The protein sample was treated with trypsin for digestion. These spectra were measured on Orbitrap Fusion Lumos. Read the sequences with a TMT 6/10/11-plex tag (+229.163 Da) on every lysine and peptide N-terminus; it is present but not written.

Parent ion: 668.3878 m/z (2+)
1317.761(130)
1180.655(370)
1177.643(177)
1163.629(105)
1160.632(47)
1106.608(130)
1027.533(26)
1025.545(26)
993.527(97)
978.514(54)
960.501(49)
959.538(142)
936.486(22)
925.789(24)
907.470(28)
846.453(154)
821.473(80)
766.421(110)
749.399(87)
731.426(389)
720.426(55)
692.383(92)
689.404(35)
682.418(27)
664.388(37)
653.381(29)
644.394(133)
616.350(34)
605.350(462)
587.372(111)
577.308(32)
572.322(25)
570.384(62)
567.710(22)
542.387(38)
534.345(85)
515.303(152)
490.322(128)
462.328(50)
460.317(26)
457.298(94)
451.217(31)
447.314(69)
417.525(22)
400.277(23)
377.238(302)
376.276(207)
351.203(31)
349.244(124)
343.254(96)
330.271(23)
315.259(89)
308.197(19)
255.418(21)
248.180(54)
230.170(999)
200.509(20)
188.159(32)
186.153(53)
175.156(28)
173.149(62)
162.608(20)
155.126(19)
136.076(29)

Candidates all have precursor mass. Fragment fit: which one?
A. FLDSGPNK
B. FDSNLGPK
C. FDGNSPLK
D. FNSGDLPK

The answer is FLDSGPNK, option A.

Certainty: near certain
Peak identities: intact tag at 230.170, a1 at 349.244, y1 at 376.276, b1 at 377.238, a2 at 462.328, b2 at 490.322, y3 at 587.372, b3 at 605.350, y4 at 644.394, a4 at 664.388, b4 at 692.383, y5 at 731.426, b5 at 749.399, b6 at 846.453, y7 at 959.538, b7 at 960.501